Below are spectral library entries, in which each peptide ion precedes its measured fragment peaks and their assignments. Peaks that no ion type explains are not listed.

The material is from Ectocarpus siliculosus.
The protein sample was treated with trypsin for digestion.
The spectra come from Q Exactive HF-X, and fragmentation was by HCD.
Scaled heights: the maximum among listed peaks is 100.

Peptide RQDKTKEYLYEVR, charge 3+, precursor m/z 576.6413
971.485 (64) y7; 842.442 (100) y6; 727.867 (29) b11^2+
679.380 (73) y5; 581.815 (40) b9^2+; 570.969 (44) parent-NH3^3+
570.640 (25) parent-H2O^3+; 566.295 (98) y4; 550.288 (37) y8^2+
528.290 (37) b4; 525.272 (46) b8^2+; 443.740 (43) b7^2+
434.737 (60) b7-H2O^2+; 400.194 (42) b3; 379.220 (55) b6^2+
274.188 (84) y2; 175.120 (57) y1; 136.076 (40) imm. Y
Confidence in the match: secure

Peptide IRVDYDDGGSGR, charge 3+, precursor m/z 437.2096
762.375 (25) b6; 647.354 (20) b5; 548.241 (29) y6
484.288 (75) b4; 433.215 (58) y5; 376.193 (31) y4
319.173 (29) y3; 270.193 (36) b2; 253.166 (86) b2-NH3
232.140 (16) y2; 175.119 (100) y1; 158.092 (41) y1-NH3
136.076 (81) imm. Y; 112.087 (27) imm. R-NH3
Confidence in the match: secure